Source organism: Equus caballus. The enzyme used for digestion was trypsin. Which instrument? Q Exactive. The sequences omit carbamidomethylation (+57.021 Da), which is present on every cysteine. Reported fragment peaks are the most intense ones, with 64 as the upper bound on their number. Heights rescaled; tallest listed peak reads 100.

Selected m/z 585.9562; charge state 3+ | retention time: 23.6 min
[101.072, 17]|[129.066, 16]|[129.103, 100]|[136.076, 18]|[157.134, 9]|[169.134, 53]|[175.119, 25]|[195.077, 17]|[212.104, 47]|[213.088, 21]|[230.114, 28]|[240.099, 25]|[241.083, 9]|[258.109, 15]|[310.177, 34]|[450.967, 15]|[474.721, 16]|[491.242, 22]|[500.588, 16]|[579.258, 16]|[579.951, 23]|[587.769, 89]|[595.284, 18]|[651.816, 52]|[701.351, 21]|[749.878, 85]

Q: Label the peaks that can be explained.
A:
y1: 175.119
y4: 491.242
y8^2: 474.721
y10^2: 587.769
y11^2: 651.816
y12^2: 701.351
y13^2: 749.878
b2: 258.109
y10-NH3^2: 579.258
b2-H2O: 240.099
b2-NH3: 241.083
a1: 101.072
a2: 230.114
p-H2O^3: 579.951

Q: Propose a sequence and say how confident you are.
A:
1. QEPVKPEEGRDMANR: firm, 99%

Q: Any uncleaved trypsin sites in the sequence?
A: Yes: after R10 (1 in all).

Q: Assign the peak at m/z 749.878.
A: m/z 749.878 is due to y13^2, that is, the last 13 residues (PVKPEEGRDMANR), charge 2+.

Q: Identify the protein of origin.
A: Ras homolog family member A (RHOA, A0A3Q2HPM2), residues 164 to 178; the same sequence is also encoded elsewhere (other genes: 1).

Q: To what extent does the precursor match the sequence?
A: The mass error is +5.6 ppm, as the calculated m/z is 585.9529.